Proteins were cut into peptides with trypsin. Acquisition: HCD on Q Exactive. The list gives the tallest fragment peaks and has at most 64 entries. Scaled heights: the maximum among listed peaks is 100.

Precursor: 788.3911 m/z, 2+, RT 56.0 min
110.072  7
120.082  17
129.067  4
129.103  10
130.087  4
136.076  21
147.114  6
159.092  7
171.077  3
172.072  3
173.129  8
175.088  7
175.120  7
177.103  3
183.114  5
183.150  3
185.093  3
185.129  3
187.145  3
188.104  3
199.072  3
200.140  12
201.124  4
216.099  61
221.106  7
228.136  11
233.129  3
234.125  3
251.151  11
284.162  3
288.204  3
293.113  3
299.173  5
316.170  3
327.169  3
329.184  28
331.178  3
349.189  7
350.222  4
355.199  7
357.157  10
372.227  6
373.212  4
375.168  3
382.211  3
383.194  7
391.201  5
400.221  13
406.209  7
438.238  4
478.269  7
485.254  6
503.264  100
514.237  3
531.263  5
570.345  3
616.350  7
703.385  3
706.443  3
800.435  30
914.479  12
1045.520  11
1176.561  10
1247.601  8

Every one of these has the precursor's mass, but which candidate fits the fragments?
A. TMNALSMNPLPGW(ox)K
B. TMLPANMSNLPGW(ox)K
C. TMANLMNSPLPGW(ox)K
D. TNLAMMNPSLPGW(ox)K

Which one? D, TNLAMMNPSLPGW(ox)K.

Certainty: probable
Annotated peaks: 503.264 (y_4); 216.099 (b_2); 800.435 (y_7); 329.184 (b_3); 400.221 (b_4); 914.479 (y_8); 200.140 (internal-NL-CO); 1045.520 (y_9); 228.136 (internal-NL); 357.157 (internal-PGW(ox)); 129.103 (y_1-H2O); 1176.561 (y_10); 1247.601 (y_11); 173.129 (internal-SL-CO); 616.350 (y_5); 159.092 (imm. W); 355.199 (internal-SLPG); 383.194 (b_4-NH3); 406.209 (y_3); 349.189 (y_2); 147.114 (y_1); 372.227 (a_4); 485.254 (y_4-H2O); 531.263 (b_5); 299.173 (internal-NLA); 183.114 (internal-SL-H2O); 201.124 (internal-SL); 130.087 (y_1-NH3); 188.104 (a_2); 185.093 (internal-PS); 703.385 (y_6); 199.072 (b_2-NH3); 382.211 (b_4-H2O); 514.237 (b_5-NH3); 316.170 (internal-LAM); 185.129 (internal-LA); 331.178 (y_2-H2O)